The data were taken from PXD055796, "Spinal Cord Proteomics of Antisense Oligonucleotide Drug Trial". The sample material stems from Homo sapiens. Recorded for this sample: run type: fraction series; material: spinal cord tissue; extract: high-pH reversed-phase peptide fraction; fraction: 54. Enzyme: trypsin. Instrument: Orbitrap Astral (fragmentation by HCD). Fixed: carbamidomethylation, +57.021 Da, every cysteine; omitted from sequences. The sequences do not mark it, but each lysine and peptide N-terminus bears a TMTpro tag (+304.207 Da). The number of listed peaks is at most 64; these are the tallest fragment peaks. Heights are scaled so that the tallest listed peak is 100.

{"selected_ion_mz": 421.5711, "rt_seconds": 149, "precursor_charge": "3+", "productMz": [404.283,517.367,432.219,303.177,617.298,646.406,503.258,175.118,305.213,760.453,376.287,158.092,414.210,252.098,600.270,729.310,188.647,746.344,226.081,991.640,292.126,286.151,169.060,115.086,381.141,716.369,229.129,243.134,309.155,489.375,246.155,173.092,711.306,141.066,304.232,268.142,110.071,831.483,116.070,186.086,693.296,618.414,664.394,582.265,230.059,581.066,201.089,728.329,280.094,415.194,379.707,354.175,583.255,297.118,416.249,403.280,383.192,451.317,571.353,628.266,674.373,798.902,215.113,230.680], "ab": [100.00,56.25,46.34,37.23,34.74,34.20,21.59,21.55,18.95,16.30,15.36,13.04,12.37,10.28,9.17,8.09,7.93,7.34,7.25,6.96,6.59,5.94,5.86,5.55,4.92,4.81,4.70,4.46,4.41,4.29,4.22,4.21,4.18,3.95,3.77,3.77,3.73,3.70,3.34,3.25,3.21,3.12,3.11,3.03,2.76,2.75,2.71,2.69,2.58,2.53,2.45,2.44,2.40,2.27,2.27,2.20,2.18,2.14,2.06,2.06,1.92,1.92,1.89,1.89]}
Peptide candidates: {"VLENAEGAR": "99%"}
Mods: only the fixed ones
Monoisotopic mass: 1261.6951 Da
Intensity explained: 79%
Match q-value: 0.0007
Protein's organism: Homo sapiens
Measured neutral mass: 1261.691 Da
Residues the ladder does not order: none
Ion assignments:
158.092 → y1-NH3
173.092 → AE-CO internal
175.118 → y1
186.086 → NA internal
201.089 → AE internal
229.129 → y2-NH3
243.134 → LE internal
246.155 → y2
286.151 → y3-NH3
303.177 → y3
305.213 → intact tag
309.155 → y6++
376.287 → a1
404.283 → b1
414.210 → y4-H2O
415.194 → y4-NH3
432.219 → y4
489.375 → a2
503.258 → y5
517.367 → b2
600.270 → y6-NH3
617.298 → y6
618.414 → a3
646.406 → b3
728.329 → y7-H2O
729.310 → y7-NH3
746.344 → y7
760.453 → b4
831.483 → b5